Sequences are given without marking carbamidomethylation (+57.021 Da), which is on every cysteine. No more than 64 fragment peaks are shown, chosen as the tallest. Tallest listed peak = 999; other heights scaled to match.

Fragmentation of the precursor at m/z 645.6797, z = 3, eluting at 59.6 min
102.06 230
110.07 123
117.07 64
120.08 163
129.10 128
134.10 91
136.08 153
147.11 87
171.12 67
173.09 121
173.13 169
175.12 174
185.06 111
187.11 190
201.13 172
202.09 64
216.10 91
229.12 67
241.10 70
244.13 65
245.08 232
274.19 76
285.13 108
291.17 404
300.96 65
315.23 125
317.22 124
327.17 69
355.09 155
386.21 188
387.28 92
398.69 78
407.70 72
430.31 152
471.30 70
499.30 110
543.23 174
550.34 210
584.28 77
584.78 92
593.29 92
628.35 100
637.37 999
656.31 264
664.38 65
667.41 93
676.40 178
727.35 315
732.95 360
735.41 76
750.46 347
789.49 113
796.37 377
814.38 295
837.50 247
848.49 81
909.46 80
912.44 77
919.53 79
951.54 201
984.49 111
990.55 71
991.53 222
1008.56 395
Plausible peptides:
* HFEELASLGNSISYLVR: 0.99
Monoisotopic mass: 1933.9898 Da | Explained intensity: 61% | Protein match: P-type Cu(+) transporter (RAK27_17005, A0AAW9JU17) | Location: 472-488 | Order taken from the database: H1-F2
Peak labels:
- y1, 175.12
- y2, 274.19
- y3, 387.28
- y4, 550.34
- y5, 637.37
- y6, 750.46
- y7, 837.50
- y8, 951.54
- y9, 1008.56
- b2, 285.13
- b4, 543.23
- b5, 656.31
- b6, 727.35
- b7, 814.38
- b7^2, 407.70
- b9, 984.49
- b11^2, 593.29
- y9-18, 990.55
- y9-17, 991.53
- b7-18, 796.37
- b7-18^2, 398.69
- b8-18, 909.46
- b11-18^2, 584.28
- LG internal, 171.12
- SL-28 internal, 173.13
- SL internal, 201.13
- NS internal, 202.09
- imm. E, 102.06
- imm. H, 110.07
- imm. F, 120.08
- imm. Y, 136.08
- b11-18^2 13C, 584.78

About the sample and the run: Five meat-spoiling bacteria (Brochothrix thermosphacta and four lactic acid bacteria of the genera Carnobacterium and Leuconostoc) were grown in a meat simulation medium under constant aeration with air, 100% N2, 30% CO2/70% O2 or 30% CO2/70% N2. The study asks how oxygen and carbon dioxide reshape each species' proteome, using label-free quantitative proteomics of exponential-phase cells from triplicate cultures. Conditions of this sample: material: bacterial cells; medium: meat simulation medium; time: exponential growth phase. Enzymatic digestion was performed using trypsin. MS instrument: Q Exactive HF-X | fragmentation: HCD.